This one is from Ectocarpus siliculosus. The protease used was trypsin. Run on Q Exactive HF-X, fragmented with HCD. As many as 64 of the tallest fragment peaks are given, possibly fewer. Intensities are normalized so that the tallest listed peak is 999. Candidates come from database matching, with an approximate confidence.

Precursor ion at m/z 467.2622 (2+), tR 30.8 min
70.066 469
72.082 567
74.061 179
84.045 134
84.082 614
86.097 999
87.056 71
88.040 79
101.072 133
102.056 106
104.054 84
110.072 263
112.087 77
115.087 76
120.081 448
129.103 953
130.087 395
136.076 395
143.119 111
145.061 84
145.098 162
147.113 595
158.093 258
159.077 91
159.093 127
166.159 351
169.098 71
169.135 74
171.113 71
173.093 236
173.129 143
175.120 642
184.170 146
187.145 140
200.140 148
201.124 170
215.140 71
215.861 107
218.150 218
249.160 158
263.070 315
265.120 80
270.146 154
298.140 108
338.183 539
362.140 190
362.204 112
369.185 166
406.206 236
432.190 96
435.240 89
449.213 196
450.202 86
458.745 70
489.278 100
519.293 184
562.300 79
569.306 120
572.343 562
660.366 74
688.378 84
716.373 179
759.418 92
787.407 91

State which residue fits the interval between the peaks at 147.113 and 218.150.
Peak-to-peak difference 71.037; matches alanine (A), residue mass 71.037.

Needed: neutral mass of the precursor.
First m/z − 1.00728, then × 2: 932.510 Da.

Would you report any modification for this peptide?
Negative.

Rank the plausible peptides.
#1 RPDISFAK [98%]

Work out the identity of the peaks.
L/I immonium (86.097), y1-18 (129.103), K-17 immonium (84.082), y1 (147.113), P immonium (70.066), F immonium (120.081), y1-17 (130.087), y2 (218.150), b6 (716.373), y2-17 (201.124), b3 (369.185), y2-18 (200.140), b5 (569.306), a7 (759.418), b7 (787.407), a6 (688.378), D immonium (88.040), R-17 immonium (112.087), prec-17(2+) (458.745)

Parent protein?
UDP-glucuronic acid decarboxylase 1 (Esi_0915_0001, D7G8T6), residues 203 to 210.

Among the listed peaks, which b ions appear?
b3, b5, b6 and b7.

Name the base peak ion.
m/z 86.097 is assigned as L/I immonium, that is, the immonium ion of leucine or isoleucine.

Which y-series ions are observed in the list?
y1 and y2.